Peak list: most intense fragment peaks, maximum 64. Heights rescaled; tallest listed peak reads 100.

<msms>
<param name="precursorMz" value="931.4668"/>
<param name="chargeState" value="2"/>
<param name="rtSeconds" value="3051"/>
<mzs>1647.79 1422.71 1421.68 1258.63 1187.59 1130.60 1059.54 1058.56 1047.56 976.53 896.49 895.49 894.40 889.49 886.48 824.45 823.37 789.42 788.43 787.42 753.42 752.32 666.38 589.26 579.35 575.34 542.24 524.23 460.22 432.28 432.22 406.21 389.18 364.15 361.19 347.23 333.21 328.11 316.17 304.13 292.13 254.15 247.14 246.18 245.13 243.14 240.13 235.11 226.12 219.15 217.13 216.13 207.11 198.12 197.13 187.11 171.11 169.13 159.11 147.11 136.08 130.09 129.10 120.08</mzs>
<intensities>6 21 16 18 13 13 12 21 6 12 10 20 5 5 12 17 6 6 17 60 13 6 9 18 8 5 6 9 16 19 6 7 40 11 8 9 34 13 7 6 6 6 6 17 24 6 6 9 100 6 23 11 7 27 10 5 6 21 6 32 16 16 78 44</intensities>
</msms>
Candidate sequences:
* SKPQYAEYAASSFVSVK: 99%
Monoisotopic mass: 1860.9258 Da
Error: -3.6 ppm
Bonds covered: 14 of 16
From protein: Exo-beta-1,3-glucanase Exg0 (AFUA_1G14450, E9R226)
Position in protein: 569-585
Measured neutral mass: 1860.919 Da
Fragment matches:
129.10  y1-H2O
120.08  immonium F
389.18  int PQY
333.21  y3
147.11  y1
198.12  b2-H2O
1058.56  y10
895.49  y9
432.28  y4
589.26  int PQYAE
1258.63  y12
824.45  y8
246.18  y2
130.09  y1-NH3
1421.68  y13
460.22  int PQYA
136.08  immonium Y
1187.59  y11
753.42  y7
216.13  b2
364.15  int YAE
666.38  y6
579.35  y5

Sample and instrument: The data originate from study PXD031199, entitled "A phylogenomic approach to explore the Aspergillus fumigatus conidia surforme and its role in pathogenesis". Recorded for this sample: material: conidial surface peptides (trypsin shaving); medium: potato dextrose agar. Cleaved with trypsin. Instrument: Q Exactive HF.